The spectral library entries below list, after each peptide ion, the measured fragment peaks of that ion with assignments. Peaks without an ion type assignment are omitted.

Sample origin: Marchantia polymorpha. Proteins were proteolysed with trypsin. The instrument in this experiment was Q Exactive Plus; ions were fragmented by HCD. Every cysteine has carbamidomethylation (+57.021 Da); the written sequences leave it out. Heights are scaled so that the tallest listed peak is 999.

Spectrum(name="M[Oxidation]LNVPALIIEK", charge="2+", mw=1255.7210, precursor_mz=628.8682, masses=[129.10, 130.09, 141.10, 147.11, 169.10, 186.12, 197.13, 214.12, 233.13, 258.14, 261.13, 268.17, 276.15, 282.18, 311.17, 358.14, 375.17, 389.24, 392.25, 395.26, 410.24, 446.24, 474.24, 502.32, 508.35, 596.87, 615.41, 637.39, 686.44, 783.49, 882.56, 996.61], heights=[55, 43, 69, 112, 69, 52, 101, 36, 980, 82, 800, 54, 89, 197, 101, 32, 401, 185, 69, 248, 86, 103, 169, 96, 103, 92, 53, 70, 47, 999, 181, 303], label=["y(1)-H2O", "y(1)-NH3", "internal PA-CO", "y(1)", "internal PA", "internal NV-CO", "b(2)-CH4SO", "internal NV", "a(2)", "y(2)-H2O", "b(2)", "internal VPA", "y(2)", "internal PAL", "b(3)-CH4SO", "b(3)-NH3", "b(3)", "y(3)", "y(7)^2", "internal PALI", "b(4)-CH4SO", "a(4)", "b(4)", "y(4)", "internal PALII", "precursor-CH4SO^2", "y(5)", "internal PALIIE", "y(6)", "y(7)", "y(8)", "y(9)"])
Estimated probability: 99%

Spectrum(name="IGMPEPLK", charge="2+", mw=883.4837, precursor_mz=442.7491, masses=[102.05, 104.05, 129.10, 130.09, 143.12, 147.11, 171.11, 183.15, 199.11, 211.14, 227.10, 260.20, 292.17, 324.15, 339.24, 357.25, 357.70, 358.14, 437.24, 468.28, 486.29, 583.34, 714.38, 771.40], heights=[41, 798, 123, 116, 86, 232, 330, 95, 45, 116, 146, 66, 80, 55, 54, 999, 34, 27, 84, 64, 65, 967, 182, 891], label=["Imm-E", "Imm-M", "y(1)-H2O", "y(1)-NH3", "a(2)", "y(1)", "b(2)", "internal PL-CO", "internal PE-CO", "internal PL", "internal PE", "y(2)", "y(5)^2", "internal PEP", "y(3)-H2O", "y(3)", "y(6)^2", "internal MPE", "internal PEPL", "y(4)-H2O", "y(4)", "y(5)", "y(6)", "y(7)"])
Estimated probability: 99%